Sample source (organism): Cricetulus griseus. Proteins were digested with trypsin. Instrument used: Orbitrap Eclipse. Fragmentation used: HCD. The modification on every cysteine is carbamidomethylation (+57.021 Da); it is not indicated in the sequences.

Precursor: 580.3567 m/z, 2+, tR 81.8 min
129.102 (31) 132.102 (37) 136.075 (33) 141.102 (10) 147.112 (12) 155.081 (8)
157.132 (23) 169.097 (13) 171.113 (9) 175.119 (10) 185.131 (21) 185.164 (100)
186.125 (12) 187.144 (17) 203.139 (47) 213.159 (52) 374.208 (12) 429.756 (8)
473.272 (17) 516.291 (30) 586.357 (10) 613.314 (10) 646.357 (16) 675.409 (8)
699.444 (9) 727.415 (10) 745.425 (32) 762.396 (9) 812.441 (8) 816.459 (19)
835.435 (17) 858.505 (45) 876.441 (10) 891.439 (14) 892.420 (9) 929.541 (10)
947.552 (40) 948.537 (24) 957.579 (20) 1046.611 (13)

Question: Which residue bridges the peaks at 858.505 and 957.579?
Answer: Between the peaks lies a gap of 99.074, matching valine (V), for which the residue mass is 99.068.

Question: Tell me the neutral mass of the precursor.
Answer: M = (m/z − 1.00728) × 2 = 1158.699 Da.

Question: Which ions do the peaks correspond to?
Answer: y1 132.102, y2 203.139, y6 675.409, y9 947.552, y10 1046.611, b2 213.159, b8 858.505, b8²⁺ 429.756, b9 957.579, y9-H2O 929.541, a2 185.164, int VA 171.113, int PLY 374.208, int PLYV 473.272, immonium Y 136.075

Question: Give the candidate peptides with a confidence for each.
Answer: IVGSKPLYVAL
Estimated confidence: strong
Other possibilities: IVGSKPYLVAL [very weak]
The order of two neighbouring residues is in doubt.

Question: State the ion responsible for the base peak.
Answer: The ion at m/z 185.164 is a2, corresponding to the first 2 residues (IV), charge 1+, minus CO.

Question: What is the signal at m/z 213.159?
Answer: The ion b2 gives the peak at m/z 213.159; it corresponds to the first 2 residues (IV), charge 1+.